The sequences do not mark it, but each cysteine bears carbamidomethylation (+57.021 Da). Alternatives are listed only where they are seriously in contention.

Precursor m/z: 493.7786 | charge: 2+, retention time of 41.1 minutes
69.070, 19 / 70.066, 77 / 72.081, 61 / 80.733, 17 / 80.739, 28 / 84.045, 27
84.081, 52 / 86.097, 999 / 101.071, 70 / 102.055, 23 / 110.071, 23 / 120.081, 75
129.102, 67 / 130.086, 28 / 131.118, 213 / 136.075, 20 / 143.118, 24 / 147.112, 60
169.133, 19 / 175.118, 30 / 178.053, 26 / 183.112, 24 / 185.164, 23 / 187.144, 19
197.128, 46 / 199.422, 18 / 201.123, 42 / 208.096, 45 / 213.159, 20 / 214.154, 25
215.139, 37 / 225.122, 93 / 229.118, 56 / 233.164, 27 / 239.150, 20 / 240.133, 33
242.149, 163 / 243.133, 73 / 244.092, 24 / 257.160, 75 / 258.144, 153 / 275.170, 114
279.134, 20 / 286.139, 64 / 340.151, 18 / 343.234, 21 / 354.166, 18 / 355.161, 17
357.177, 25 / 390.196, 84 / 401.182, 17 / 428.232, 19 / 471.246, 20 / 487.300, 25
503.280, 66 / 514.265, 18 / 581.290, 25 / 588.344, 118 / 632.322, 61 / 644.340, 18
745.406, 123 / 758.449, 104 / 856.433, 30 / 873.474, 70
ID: LQLEIDQK, very high
Mods: none
Chemical formula: C43H75N11O15
Error: -1.8 ppm
Matched intensity: 64%
Bonds covered: 6 of 7
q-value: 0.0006
Source protein: Nuclear migration protein nudC (NUDC, Q17QG2)
Position in protein: 115-122
Species: Bos taurus
Measured neutral mass: 985.543 Da
Order not fixed by the main ion series: L1-Q2
Fragment annotation: y1 147.112, y2 275.170, y3 390.196, y4 503.280, y5 632.322, y6 745.406, b2 242.149, y1-18 129.102, y1-17 130.086, y2-18 257.160, y2-17 258.144, y7-17 856.433, y7-18^2 428.232, b2-17 225.122, a2 214.154, ID-28 internal 201.123, LE-28 internal 215.139, ID internal 229.118, LE internal 243.133, DQ internal 244.092, IDQ internal 357.177, LEID internal 471.246, E-18 immonium 84.045, K-17 immonium 84.081, L/I immonium 86.097, Q immonium 101.071, E immonium 102.055

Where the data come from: Sample: Bos taurus. Sample details: strain: TBL20 (BL20 infected with Theileria annulata Hissar); material: extracellular vesicles from culture supernatant; treatment: Theileria annulata infection; time: 12 hours conditioning; medium: RPMI with 20% EV-depleted fetal calf serum; extract: ultracentrifugation EV pellet, tryptic digest. Proteins were cut into peptides with trypsin. Acquisition was done on Q Exactive.